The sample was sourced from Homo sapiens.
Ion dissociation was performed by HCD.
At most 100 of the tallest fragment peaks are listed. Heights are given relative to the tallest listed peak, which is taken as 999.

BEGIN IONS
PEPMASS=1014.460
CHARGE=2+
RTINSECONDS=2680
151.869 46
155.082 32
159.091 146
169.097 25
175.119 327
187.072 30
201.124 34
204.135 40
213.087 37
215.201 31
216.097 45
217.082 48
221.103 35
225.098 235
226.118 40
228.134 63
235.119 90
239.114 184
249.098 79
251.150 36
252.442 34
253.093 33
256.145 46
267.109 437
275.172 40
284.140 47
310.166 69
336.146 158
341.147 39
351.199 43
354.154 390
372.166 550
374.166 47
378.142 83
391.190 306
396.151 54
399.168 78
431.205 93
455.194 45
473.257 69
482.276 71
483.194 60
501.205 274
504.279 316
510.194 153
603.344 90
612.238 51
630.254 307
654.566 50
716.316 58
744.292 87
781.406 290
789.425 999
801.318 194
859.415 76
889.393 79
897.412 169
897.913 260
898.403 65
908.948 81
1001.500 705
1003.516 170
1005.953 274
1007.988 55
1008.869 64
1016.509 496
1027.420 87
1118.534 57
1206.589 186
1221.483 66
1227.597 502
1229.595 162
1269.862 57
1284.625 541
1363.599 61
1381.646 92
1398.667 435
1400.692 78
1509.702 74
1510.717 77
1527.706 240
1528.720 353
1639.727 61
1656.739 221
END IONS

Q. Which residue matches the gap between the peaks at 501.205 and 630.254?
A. The gap comes to 129.049. The residue that fits is glutamate (E), residue mass 129.043.

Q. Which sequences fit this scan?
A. FSHEENGPEPDWVLSER 99%

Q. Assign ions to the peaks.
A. y6 at 789.425, y8 at 1001.500, b3 at 372.166, y11 at 1284.625, y10 at 1227.597, int. HE at 267.109, y12 at 1398.667, b3-18 at 354.154, y13 iso1 at 1528.720, y1 at 175.119, y4 at 504.279, b5 at 630.254, y3 at 391.190, prec-17^2+ at 1005.953, b4 at 501.205, y15^2+ iso1 at 897.913, y13 at 1527.706, int. SH at 225.098, y14 at 1656.739, b7 at 801.318, int. HE-28 at 239.114, y15^2+ at 897.412, int. HEEN at 510.194, imm(W) at 159.091, y12-17 at 1381.646, y5 at 603.344, b9 at 1027.420, b6 at 744.292, int. HEE-18 at 378.142, int. HE-18 at 249.098, int. PDW at 399.168, y13-18 iso1 at 1510.717, y13-18 at 1509.702, b11-18 at 1221.483, y14-17 at 1639.727, b4-18 at 483.194, int. HEE at 396.151, b5-18 at 612.238, int. SE at 217.082, y3-17 at 374.166, int. PD at 213.087, int. LS at 201.124, int. GP at 155.082

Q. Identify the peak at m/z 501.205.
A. The annotation at m/z 501.205 is b4, which stands for the first 4 residues (FSHE), charge 1+.

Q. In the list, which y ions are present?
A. y1, y3, y4, y5, y6, y8, y10, y11, y12, y13, y14 and y15.